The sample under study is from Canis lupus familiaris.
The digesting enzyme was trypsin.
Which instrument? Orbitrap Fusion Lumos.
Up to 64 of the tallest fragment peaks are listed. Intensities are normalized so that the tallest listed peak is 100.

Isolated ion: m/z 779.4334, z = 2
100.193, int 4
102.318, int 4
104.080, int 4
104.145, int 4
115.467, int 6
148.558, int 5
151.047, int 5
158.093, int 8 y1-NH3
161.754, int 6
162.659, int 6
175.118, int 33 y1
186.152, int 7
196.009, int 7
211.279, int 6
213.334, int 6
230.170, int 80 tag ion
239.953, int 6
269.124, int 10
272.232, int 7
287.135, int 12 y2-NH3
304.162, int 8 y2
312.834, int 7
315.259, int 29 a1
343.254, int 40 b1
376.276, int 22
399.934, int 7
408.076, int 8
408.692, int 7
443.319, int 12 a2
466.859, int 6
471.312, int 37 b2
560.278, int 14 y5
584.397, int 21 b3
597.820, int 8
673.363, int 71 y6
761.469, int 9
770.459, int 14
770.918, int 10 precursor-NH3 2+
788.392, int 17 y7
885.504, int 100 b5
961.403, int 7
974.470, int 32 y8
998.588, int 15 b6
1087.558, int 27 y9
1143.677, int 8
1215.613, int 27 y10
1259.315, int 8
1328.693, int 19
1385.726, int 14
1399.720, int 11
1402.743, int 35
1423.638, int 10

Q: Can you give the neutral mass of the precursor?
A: Evaluating 2 × (m/z − 1.00728) gives 1556.852 Da.

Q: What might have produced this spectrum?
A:
1) (+229.16)-LQLWDIAGQER 99%

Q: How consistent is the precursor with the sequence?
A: Against the calculated m/z of 779.4330, the error is +0.6 ppm.